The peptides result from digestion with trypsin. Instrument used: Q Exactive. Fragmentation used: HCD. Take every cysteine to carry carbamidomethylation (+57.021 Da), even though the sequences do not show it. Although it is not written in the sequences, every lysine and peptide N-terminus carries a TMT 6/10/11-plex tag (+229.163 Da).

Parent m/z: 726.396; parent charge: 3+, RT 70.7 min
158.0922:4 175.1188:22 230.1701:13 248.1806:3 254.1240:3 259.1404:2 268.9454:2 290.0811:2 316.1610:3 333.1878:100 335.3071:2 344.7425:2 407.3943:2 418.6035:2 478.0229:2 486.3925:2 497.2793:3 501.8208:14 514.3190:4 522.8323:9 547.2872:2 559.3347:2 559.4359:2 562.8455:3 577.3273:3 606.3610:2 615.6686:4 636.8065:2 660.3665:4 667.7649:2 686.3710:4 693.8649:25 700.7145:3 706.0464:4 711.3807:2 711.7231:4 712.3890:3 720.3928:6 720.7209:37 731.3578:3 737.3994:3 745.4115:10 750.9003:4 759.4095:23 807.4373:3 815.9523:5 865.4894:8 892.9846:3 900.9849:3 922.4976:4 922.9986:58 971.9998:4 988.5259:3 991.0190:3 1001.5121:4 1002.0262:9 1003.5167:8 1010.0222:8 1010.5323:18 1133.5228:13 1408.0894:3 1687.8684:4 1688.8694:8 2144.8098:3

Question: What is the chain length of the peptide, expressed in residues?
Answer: The peptide has 15 residues.

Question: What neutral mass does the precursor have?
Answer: 2176.166 Da [(m/z − 1.00728) × 3].

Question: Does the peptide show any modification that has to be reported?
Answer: Negative.

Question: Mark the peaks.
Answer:
m/z 175.1188: y1
m/z 333.1878: y3
m/z 547.2872: y5
m/z 660.3665: y6
m/z 1133.5228: y10
m/z 731.3578: y13++
m/z 522.8323: b5++
m/z 759.4095: b9++
m/z 815.9523: b10++
m/z 865.4894: b11++
m/z 922.9986: b12++
m/z 1002.0262: b14++
m/z 158.0922: y1-NH3
m/z 259.1404: y2-NH3
m/z 316.1610: y3-NH3
m/z 636.8065: y11-NH3++
m/z 514.3190: b5-NH3++
m/z 562.8455: b6-NH3++
m/z 606.3610: b7-NH3++
m/z 686.3710: b8-NH3++
m/z 750.9003: b9-NH3++
m/z 807.4373: b10-NH3++
m/z 559.4359: a1
m/z 720.3928: p-H2O+++
m/z 720.7209: p-NH3+++
m/z 290.0811: int. CE
m/z 230.1701: tag ion

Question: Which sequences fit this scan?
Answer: KETARPSCEIVDGTR
Probability: 0.99